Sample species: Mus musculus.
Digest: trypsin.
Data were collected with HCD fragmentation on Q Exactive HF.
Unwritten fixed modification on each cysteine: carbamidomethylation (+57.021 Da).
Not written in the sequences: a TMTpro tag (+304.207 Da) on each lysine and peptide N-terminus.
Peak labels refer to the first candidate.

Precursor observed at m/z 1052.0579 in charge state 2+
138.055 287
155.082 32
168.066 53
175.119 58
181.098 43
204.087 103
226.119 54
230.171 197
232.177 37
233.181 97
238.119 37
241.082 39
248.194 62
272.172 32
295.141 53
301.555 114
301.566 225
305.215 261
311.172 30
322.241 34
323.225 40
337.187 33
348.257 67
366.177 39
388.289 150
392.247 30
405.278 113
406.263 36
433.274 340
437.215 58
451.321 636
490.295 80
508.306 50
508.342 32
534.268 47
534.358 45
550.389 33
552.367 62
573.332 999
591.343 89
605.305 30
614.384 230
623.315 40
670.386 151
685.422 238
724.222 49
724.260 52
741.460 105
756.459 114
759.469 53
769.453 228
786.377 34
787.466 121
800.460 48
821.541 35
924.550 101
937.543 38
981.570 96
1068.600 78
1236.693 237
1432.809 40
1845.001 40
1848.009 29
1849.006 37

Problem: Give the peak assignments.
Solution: 451.321 -> y1 +K; 614.384 -> y2 +Y; 685.422 -> y3 +A; 756.459 -> y4 +A; 924.550 -> y6 +PA; 981.570 -> y7 +G; 1068.600 -> y8 +S; 1236.693 -> y10 +PA; 1432.809 -> y12 +PV; 433.274 -> b1 +Q; 490.295 -> b2 +G; 573.332 -> b3-H3PO4; 670.386 -> b4-H3PO4; 769.453 -> b5-H3PO4; 937.543 -> b7-H3PO4; 405.278 -> a1; 155.082 -> int(GP); 226.119 -> int(GPA); 311.172 -> int(PAAA); 305.215 -> intact tag

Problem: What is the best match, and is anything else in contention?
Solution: QGT[Phospho]PVPASGPAAAYK (prob. 99%)